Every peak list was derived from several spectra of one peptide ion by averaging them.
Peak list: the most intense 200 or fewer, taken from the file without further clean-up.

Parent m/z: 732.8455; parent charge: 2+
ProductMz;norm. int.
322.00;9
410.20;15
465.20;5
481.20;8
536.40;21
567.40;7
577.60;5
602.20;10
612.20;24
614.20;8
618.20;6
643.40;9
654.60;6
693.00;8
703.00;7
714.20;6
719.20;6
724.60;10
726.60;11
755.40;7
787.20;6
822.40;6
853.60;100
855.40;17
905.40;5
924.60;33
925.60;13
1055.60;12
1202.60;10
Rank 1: MMFMAPLTGYFR, probability 99%
Elemental formula: C68H101N15O15S3
Calculated monoisotopic mass: 1463.6764 Da
Bonds covered: 5 of 11
Explained peaks: 410.20: b3; 602.20: y10^2; 612.20: b5; 643.40: y5; 822.40: b7; 853.60: y7; 905.40: b8-H2O; 924.60: y8; 925.60: y8 13C; 1055.60: y9; 1202.60: y10

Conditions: Species of origin: Danio rerio. Fragmentation used: CID. Fragment m/z values are accurate only to about 0.5.